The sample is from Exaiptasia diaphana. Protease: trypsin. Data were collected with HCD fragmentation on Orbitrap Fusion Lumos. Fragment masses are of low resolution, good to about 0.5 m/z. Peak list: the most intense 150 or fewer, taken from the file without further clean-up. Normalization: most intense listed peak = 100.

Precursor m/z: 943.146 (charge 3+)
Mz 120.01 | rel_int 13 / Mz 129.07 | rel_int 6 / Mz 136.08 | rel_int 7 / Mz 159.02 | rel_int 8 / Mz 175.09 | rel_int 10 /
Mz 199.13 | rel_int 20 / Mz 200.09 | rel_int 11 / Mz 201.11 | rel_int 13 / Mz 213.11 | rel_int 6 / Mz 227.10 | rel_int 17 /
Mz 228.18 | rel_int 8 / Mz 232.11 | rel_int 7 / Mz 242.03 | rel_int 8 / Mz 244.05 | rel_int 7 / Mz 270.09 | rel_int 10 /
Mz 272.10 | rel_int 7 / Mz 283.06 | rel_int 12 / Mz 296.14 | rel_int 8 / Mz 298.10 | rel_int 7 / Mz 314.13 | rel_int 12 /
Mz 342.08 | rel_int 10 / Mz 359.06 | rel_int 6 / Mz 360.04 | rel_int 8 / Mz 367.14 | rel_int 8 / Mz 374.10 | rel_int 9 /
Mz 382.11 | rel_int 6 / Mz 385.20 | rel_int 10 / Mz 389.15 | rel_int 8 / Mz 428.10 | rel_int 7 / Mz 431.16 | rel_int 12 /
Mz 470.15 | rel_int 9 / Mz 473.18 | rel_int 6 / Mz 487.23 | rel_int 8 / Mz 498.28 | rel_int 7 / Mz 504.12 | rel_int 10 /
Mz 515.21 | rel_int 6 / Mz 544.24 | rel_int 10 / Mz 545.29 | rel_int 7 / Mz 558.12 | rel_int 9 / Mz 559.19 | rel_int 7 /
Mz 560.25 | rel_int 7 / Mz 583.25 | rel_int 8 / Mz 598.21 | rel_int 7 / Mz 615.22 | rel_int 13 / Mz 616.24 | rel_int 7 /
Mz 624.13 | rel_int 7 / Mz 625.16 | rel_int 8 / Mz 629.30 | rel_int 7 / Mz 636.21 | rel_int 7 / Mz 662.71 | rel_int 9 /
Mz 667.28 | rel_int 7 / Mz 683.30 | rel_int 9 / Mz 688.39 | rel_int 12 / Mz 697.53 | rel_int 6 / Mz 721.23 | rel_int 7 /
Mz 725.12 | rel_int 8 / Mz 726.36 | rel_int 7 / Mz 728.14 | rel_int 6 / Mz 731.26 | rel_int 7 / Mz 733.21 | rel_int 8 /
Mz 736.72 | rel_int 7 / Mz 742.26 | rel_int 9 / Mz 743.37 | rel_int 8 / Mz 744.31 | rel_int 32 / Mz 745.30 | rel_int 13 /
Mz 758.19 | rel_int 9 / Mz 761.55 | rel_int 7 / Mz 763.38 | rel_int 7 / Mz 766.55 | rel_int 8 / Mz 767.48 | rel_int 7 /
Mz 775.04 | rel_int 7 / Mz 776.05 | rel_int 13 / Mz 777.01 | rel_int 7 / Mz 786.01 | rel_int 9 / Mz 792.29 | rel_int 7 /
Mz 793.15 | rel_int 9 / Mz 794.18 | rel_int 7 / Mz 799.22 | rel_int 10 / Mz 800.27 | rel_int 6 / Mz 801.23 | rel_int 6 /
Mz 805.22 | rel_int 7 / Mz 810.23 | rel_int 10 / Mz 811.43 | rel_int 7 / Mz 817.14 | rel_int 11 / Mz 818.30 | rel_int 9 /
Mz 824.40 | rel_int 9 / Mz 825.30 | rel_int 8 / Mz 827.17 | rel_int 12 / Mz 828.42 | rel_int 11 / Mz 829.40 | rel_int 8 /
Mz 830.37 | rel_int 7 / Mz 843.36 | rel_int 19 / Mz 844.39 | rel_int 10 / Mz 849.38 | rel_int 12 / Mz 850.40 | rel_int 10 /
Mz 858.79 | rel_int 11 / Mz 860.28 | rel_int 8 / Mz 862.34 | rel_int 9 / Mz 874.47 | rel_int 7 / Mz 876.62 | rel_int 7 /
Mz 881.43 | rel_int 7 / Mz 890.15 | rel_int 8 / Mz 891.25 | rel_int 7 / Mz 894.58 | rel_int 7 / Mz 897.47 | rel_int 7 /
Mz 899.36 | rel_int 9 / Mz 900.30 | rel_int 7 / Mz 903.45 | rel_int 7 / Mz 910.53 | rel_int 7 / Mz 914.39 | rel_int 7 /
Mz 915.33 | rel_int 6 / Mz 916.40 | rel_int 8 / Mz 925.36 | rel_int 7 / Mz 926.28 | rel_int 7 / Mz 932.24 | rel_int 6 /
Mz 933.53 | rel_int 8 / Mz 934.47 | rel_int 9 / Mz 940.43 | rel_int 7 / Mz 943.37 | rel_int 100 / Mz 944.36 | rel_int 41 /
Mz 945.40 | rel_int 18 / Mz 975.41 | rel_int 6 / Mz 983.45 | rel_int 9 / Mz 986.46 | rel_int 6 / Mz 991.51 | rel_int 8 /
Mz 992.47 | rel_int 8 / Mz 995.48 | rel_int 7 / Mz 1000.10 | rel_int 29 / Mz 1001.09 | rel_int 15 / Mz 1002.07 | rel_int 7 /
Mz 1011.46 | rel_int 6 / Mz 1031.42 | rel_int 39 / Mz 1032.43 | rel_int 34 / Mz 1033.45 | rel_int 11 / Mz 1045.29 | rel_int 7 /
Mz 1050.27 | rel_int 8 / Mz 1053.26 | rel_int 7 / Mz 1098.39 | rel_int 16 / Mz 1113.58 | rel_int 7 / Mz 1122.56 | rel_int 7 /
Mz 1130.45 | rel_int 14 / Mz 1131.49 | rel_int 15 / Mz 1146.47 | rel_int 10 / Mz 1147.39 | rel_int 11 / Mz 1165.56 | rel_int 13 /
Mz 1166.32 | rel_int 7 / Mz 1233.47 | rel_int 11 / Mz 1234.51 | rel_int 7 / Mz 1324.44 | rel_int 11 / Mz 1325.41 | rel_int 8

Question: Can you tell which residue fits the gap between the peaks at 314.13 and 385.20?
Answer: The gap comes to 71.07. The residue that fits is alanine (A), residue mass 71.04.

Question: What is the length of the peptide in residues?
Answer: It contains 27 residues.

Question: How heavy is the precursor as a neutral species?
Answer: In daltons, 2826.416, from (m/z − 1.00728) × 3.

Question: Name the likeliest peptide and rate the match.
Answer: IISAISQSNHASDPEFVSTVEALAQGR (prob. 99%)

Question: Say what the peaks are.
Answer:
y1	175.09
y2	232.11
y3	360.04
y4	431.16
y5	544.24
y6	615.22
y7	744.31
y8	843.36
y10	1031.42
y11	1130.45
y22(2+)	1165.56
b2	227.10
b3	314.13
b4	385.20
b5	498.28
b9	914.39
b13(2+)	662.71
b15(2+)	776.05
b16(2+)	849.38
y3-H2O	342.08
y6-NH3	598.21
b4-H2O	367.14
a2	199.13
b17(2+) or y26-H2O(3+)	899.36
imm. F	120.01
y6+i	616.24
y7+i	745.30
y8+i	844.39